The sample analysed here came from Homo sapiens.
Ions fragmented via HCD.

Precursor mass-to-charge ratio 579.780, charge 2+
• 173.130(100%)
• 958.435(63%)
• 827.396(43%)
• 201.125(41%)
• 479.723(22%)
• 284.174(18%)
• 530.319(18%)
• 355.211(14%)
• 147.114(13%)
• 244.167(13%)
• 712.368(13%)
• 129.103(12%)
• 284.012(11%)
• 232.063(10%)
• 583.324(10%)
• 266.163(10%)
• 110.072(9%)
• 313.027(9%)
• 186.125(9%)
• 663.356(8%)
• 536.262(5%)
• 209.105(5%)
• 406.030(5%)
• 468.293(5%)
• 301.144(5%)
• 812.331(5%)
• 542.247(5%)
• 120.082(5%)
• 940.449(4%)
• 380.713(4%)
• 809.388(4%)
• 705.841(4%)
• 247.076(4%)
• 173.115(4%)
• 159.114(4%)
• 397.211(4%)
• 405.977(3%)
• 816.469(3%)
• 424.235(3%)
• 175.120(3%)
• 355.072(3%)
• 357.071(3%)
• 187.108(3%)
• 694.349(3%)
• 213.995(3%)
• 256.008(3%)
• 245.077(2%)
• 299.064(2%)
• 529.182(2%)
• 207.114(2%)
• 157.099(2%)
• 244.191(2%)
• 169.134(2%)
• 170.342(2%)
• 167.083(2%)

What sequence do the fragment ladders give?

Since the precursor at m/z 579.780 has charge 2+, its neutral mass is 1157.545 Da.

With water plus a proton (19.018) as the starting point, the y ladder from the C-terminus reads:
y1 147.114: +128.096 = K
y2 284.174: +137.060 = H
y3 355.211: +71.037 = A
y4 468.293: +113.082 = L/I
y5 583.324: +115.031 = D
y6 712.368: +129.044 = E
y7 827.396: +115.028 = D
y8 958.435: +131.039 = M
From the last y ion to the intact peptide (MH+): 200.12 = possibly L/I + S, or T + V

These steps get as far as <200.12>MDEDLAHK, leaving the gaps open. Any L could be I.

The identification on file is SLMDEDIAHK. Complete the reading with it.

The gap of 200.12 is SL, calculated 200.116.
The whole peptide comes to 1157.539 Da, against 1157.545 measured.

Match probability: 0.99
Assigned peaks: a2 (173.13) | y8 (958.44) | y7 (827.40) | b2 (201.13) | y8++ (479.72) | y2 (284.17) | y3 (355.21) | y1 (147.11) | y6 (712.37) | y1-H2O (129.10) | y5 (583.32) | y2-H2O (266.16) | H immonium (110.07) | y9++ (536.26) | internal AH (209.11) | y4 (468.29) | y7-H2O (809.39) | internal MD (247.08) | y6-H2O (694.35) | internal DE (245.08)